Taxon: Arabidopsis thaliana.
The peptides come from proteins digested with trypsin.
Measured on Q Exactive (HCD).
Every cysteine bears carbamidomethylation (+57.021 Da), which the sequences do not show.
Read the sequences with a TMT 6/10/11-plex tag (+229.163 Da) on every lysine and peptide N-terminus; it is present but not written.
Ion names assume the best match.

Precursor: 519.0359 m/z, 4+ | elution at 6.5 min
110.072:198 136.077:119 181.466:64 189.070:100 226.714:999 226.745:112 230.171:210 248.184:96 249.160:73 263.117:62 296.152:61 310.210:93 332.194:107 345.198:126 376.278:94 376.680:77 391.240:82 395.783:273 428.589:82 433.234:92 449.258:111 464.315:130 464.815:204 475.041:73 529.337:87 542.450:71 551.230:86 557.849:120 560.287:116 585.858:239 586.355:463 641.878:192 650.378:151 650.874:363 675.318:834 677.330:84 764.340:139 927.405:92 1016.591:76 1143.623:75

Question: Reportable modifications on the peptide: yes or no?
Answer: No, nothing to report.

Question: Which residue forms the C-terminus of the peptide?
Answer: It is lysine (K).

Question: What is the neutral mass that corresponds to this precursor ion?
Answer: By the relation M = (m/z − 1.00728) × 4, M is 2072.114 Da.

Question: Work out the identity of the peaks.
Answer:
- y_1, 376.278
- y_3++, 395.783
- y_4++, 464.315
- y_7++, 585.858
- y_8++, 650.378
- b_1, 345.198
- b_3, 560.287
- b_4, 675.318
- immonium H, 110.072
- tag ion, 230.171

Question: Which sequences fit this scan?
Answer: DSQDVEGGEHGKK, probability 90%

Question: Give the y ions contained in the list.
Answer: y1, y3, y4, y7 and y8.

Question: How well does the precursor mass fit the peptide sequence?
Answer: A theoretical m/z of 519.0349 puts the error at +1.8 ppm.

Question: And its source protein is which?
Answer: Jacalin-related lectin 33 (JAL33, O04311), residues 46 to 58; the same sequence is also encoded elsewhere (other genes: 1).